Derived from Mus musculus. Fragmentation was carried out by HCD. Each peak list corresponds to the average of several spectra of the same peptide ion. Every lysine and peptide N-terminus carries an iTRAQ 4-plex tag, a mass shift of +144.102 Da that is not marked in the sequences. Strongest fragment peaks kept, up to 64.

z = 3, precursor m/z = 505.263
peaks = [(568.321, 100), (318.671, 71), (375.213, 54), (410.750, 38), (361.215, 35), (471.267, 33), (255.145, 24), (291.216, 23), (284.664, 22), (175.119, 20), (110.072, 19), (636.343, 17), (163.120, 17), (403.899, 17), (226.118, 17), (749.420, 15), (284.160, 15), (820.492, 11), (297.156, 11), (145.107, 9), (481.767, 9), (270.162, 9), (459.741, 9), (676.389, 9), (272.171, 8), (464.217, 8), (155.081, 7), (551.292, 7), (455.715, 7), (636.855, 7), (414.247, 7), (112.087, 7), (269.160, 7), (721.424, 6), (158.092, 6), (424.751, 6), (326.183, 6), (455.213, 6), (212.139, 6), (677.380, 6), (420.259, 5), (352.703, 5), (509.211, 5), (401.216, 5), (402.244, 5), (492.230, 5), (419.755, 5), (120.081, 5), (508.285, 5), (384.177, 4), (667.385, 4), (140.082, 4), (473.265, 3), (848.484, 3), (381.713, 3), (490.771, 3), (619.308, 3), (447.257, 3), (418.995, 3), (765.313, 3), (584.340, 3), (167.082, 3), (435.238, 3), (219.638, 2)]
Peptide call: HRES[Phospho]LVPGAAPR (firm)
Calculated mass: 1512.7684 Da
Cleavages seen: 8 of 11
Protein match: Cytochrome P450 1B1 (Cyp1b1, Q64429)
Protein's organism: Mus musculus
Peak annotations:
  568.32 y6
  318.67 b4-H3PO4^2
  375.21 b5-H3PO4^2
  471.27 y5
  255.15 y2-NH3
  284.66 y6^2
  175.12 y1
  110.07 H immonium
  226.12 internal PGA
  749.42 b5-H3PO4
  284.16 b3^2
  297.16 internal PGAA
  145.11 cleaved tag
  272.17 y2
  155.08 internal PG
  551.29 y6-NH3
  414.25 y4
  112.09 R-NH3 immonium
  158.09 y1-NH3
  424.75 b6-H3PO4^2
  326.18 y3-NH3
  420.26 b2-H2O
  667.39 y7
  848.48 b6-H3PO4
  219.64 b2^2